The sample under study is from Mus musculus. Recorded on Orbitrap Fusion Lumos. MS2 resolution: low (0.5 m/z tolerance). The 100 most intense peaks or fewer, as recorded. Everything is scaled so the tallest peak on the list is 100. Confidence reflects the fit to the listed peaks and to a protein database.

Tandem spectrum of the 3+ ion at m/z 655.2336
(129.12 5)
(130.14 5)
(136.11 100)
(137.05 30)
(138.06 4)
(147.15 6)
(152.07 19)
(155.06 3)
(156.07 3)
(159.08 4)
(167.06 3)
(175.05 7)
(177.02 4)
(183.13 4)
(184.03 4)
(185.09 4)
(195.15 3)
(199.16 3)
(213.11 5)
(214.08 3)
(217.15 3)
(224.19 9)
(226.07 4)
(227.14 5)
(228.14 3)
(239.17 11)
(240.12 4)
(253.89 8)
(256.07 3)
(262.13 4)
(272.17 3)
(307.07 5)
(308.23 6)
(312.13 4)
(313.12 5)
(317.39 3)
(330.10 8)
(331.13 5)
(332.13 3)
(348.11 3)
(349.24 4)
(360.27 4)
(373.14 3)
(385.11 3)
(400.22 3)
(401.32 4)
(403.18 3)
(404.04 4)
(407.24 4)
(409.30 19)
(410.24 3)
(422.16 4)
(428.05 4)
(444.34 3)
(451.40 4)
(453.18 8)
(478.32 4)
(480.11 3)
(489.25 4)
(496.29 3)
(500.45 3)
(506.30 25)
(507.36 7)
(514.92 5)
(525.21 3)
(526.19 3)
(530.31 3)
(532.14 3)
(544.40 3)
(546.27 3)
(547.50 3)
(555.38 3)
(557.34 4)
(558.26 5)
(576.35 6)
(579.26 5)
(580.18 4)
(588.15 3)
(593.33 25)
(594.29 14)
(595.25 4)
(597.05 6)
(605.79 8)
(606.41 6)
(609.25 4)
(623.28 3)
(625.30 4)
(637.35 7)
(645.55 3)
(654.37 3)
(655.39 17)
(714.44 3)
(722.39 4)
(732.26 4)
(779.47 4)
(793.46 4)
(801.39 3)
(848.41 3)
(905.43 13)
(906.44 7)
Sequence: THSTS(ph)S(ph)SIGS(ph)GESPFSR (very low) / THS(ph)TSS(ph)SIGS(ph)GESPFSR (very low) / THSTSS(ph)S(ph)IGS(ph)GESPFSR (very low) / THSTS(ph)SS(ph)IGS(ph)GESPFSR (very low)
Too few site-determining ions to place the modification firmly.
Neutral mass: 1962.679 Da
Explained peaks (first sequence): 262.13 = y2, 409.30 = y3, 506.30 = y4, 253.89 = y4++, 593.33 = y5, 722.39 = y6, 779.47 = y7, 239.17 = b2, 905.43 = y9-H3PO4, 453.18 = y9-H3PO4++, 496.29 = b5-H3PO4, 410.24 = y3 13C, 507.36 = y4 13C, 906.44 = y9-H3PO4 13C